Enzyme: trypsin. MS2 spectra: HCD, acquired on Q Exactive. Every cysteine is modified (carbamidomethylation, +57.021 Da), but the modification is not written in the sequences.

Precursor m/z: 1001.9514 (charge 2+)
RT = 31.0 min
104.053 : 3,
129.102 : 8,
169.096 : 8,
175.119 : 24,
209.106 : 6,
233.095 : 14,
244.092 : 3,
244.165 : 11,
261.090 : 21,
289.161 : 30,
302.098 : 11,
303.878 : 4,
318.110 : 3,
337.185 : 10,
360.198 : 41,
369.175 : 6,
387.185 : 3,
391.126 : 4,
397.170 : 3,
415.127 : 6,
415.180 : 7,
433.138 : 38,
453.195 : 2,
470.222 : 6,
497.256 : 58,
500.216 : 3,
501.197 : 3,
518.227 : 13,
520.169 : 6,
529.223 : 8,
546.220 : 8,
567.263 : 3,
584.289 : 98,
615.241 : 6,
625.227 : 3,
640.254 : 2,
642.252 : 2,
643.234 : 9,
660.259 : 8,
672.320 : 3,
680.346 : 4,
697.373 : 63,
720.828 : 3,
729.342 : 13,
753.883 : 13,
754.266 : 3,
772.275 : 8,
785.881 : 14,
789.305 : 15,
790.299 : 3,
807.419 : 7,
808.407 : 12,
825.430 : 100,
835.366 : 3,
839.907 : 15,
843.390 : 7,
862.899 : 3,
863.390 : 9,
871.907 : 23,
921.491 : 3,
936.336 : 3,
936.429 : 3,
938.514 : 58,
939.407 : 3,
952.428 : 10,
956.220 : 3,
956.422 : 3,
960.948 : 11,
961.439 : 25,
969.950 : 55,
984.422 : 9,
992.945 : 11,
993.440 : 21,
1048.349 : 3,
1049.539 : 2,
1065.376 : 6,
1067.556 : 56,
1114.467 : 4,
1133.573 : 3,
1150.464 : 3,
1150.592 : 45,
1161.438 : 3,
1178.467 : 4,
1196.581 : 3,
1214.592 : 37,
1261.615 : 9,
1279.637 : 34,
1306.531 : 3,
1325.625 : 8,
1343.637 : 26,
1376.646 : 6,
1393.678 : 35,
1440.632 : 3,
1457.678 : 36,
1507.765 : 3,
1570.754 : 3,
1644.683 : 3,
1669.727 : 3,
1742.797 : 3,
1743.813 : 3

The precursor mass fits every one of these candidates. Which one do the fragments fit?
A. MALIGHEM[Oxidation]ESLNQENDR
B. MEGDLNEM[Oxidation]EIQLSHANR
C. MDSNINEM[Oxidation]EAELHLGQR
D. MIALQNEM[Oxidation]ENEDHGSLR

The answer is B. b and y ion matches: 2 for A, 30 for B, 3 for C and 2 for D.

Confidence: almost certain, 99%
Annotation:
m/z 825.43: y7
m/z 584.29: y5
m/z 697.37: y6
m/z 938.51: y8
m/z 497.26: y4
m/z 1067.56: y9
m/z 969.95: p-CH4SO++
m/z 1150.59: y10-CH4SO
m/z 360.20: y3
m/z 433.14: b4
m/z 1214.59: y10
m/z 1457.68: y12
m/z 1393.68: y12-CH4SO
m/z 1279.64: y11-CH4SO
m/z 289.16: y2
m/z 1343.64: y11
m/z 175.12: y1
m/z 871.91: y15++
m/z 993.44: p-NH3++
m/z 261.09: b2
m/z 839.91: y15-CH4SO++
m/z 789.31: b7
m/z 233.10: a2
m/z 785.88: y13++
m/z 518.23: a5
m/z 729.34: y12++
m/z 753.88: y13-CH4SO++
m/z 808.41: y7-NH3
m/z 302.10: internal EGD
m/z 992.95: p-H2O++
m/z 643.23: b6-NH3
m/z 863.39: y15-NH3++
m/z 772.28: b7-NH3
m/z 546.22: b5
m/z 660.26: b6
m/z 1325.63: y11-H2O
m/z 843.39: y14++
m/z 807.42: y7-H2O
m/z 415.18: internal EGDL
m/z 415.13: b4-H2O
m/z 1065.38: b9
m/z 520.17: internal NEM[Oxidation]E
m/z 1178.47: b10
m/z 1114.47: b10-CH4SO
m/z 680.35: y6-NH3
m/z 391.13: internal NEM[Oxidation]
m/z 1161.44: b10-NH3
m/z 936.34: b8
m/z 1196.58: y10-H2O
m/z 1570.75: y13
m/z 1306.53: b11
m/z 104.05: immonium M
m/z 318.11: b3
m/z 862.90: y15-H2O++
m/z 720.83: y12-NH3++
m/z 567.26: y5-NH3
m/z 1150.46: a10
m/z 1048.35: b9-NH3
m/z 1743.81: y15 13C
m/z 936.43: y16++
m/z 244.09: internal NE
m/z 672.32: y11++
m/z 921.49: y8-NH3
m/z 1742.80: y15
m/z 1049.54: y9-H2O
m/z 642.25: b6-H2O